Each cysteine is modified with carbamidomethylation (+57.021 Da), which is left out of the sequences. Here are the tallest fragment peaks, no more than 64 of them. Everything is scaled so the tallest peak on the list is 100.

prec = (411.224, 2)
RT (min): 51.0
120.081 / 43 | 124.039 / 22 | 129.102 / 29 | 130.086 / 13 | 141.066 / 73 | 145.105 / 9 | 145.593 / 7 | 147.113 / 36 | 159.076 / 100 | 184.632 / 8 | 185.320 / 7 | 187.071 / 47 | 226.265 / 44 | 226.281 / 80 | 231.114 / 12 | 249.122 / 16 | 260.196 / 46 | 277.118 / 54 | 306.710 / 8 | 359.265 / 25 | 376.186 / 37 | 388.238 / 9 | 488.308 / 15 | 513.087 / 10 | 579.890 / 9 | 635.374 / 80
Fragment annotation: 147.113 y1, 260.196 y2, 359.265 y3, 488.308 y4, 635.374 y5, 187.071 b2, 129.102 y1-H2O, 130.086 y1-NH3, 159.076 a2, 249.122 int EF-CO, 277.118 int EF, 376.186 int FEV, 120.081 F immonium
Match: GEFEVIK
Chance of being right: 99%
Mods: none
Bonds covered: 5 of 6
Stretches of unproven order: G1-E2

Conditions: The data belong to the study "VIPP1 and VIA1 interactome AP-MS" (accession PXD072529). The study's record names Synechocystis sp. PCC 6803 and Chlamydomonas reinhardtii. Sample conditions: extract: co-immunoprecipitation eluate, in-gel trypsin digest. Protease: trypsin. Ions fragmented via HCD.